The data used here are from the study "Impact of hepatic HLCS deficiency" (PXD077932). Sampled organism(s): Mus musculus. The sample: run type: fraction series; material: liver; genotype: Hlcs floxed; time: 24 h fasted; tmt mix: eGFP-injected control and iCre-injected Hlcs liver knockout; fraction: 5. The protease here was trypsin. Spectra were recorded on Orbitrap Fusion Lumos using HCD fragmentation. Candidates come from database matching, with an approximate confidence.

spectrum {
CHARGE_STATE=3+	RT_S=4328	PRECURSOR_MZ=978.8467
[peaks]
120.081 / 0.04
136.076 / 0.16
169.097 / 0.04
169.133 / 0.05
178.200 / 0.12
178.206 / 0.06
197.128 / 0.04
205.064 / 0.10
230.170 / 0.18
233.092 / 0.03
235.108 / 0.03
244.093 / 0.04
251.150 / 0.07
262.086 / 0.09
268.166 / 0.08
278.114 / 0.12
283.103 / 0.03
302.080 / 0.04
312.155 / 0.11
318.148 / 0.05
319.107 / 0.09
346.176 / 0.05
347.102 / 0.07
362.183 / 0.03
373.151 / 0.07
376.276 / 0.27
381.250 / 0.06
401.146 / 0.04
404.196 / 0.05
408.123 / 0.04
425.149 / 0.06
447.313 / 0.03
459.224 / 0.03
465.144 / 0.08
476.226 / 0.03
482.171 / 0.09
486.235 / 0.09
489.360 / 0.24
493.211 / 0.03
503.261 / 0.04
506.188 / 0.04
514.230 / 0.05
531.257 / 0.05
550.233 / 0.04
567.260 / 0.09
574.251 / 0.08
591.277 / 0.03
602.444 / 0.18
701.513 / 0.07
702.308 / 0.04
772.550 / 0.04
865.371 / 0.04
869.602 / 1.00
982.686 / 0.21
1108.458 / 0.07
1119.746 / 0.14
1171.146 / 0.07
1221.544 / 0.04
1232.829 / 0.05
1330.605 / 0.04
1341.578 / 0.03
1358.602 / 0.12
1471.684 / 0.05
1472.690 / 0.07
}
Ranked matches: {"YNM(+15.99)GLPVDFDQYNELHLPAVILK(+229.16)": 0.99}
PTMs: oxidation on M3 and a TMT 6/10/11-plex tag on K23; Elemental formula: C133[13C]4H209N30[15N]O38S; Calculated mass: 2933.5200 Da; Mass error: -0.6 ppm; Intensity explained: 72%; Source protein: Rho GTPase-activating protein 1 (Arhgap1, Q5FWK3); Organism: Mus musculus
Marked peaks: 376.276: y1; 489.360: y2; 602.444: y3; 701.513: y4; 772.550: y5; 869.602: y6; 982.686: y7; 1119.746: y8; 1232.829: y9; 278.114: b2; 425.149: b3; 482.171: b4; 408.123: b3-NH3; 465.144: b4-NH3; 531.257: b5-CH4SO; 169.097: internal PA; 169.133: internal PV-CO; 197.128: internal PV; 205.064: internal M(+15.99)G; 244.093: internal DQ; 251.150: internal LH; 262.086: internal NM(+15.99); 268.166: internal GLP; 312.155: internal PVD; 318.148: internal M(+15.99)GL; 319.107: internal NM(+15.99)G; 381.250: internal LPAV; 459.224: internal PVDF; 506.188: internal DFDQ; 574.251: internal PVDFD; 702.308: internal PVDFDQ; 120.081: imm F; 136.076: imm Y; 230.170: intact tag